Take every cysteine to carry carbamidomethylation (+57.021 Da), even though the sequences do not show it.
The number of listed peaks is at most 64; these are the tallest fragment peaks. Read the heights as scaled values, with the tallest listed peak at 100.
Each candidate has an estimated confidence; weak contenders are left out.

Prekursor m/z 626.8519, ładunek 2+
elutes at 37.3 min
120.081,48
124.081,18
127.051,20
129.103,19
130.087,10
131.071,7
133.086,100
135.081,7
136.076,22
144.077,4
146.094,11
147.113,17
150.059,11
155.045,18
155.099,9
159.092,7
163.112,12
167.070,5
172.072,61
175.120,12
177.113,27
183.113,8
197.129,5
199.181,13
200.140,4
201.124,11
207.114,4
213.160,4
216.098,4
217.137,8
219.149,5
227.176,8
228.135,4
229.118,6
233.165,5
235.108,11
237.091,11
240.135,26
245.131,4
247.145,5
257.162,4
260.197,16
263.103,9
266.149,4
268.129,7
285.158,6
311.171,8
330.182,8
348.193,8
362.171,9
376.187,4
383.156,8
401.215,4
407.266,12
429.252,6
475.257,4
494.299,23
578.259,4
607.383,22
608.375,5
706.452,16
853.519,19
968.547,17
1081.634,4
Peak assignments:
147.11: y1 +K
260.20: y2 +L
407.27: y3 +F
494.30: y4 +S
607.38: y5 +L
706.45: y6 +V
853.52: y7 +F
968.55: y8 +D
1081.63: y9 +L
172.07: b2 +GN
285.16: b3 +L
129.10: y1-H2O
130.09: y1-NH3
155.05: b2-NH3
268.13: b3-NH3
383.16: b4-NH3
144.08: a2
257.16: a3
330.18: int LSF-H2O
348.19: int LSF
362.17: int DFV
376.19: int LDF
475.26: int LDFV
120.08: F immonium
Putative peptide: GNLDFVLSFLK, high, 99%
Explained intensity: 45% | Bonds covered: 9 of 10 | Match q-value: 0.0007 | Source protein: Leucine-rich PPR motif-containing protein, mitochondrial (LRPPRC, P42704) | Termini: one end was not made by the enzyme

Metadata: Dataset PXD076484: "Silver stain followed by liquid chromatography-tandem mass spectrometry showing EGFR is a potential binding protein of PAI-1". The sample analysed here came from Homo sapiens. Peptides were produced with trypsin as the protease. Fragmentation was carried out by HCD, with Q Exactive Plus as the instrument.